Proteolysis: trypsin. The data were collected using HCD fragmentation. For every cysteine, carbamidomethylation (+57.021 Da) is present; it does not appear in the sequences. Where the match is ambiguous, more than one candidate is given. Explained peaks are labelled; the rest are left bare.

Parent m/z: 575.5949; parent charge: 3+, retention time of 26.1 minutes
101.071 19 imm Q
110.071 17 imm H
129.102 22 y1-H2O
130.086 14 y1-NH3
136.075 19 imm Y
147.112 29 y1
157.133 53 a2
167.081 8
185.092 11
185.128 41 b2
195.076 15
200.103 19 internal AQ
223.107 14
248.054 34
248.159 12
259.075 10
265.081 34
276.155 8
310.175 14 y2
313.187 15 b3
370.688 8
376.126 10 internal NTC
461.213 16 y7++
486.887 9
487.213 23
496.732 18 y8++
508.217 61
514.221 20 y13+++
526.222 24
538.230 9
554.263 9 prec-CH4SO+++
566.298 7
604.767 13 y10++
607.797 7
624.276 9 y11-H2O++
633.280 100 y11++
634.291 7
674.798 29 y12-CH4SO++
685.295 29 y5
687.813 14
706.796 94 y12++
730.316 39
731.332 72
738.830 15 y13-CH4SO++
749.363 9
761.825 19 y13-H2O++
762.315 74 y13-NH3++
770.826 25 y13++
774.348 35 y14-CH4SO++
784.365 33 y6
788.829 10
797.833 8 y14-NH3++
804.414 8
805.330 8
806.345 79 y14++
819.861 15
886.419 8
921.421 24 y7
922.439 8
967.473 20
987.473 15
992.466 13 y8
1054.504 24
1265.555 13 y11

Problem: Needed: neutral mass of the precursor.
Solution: 1723.763 Da = 3 × (m/z − 1.00728).

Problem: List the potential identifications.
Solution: IAQM(+15.99)GSEAHVNTCYK
Est. probability: 0.99
Runners-up: nothing close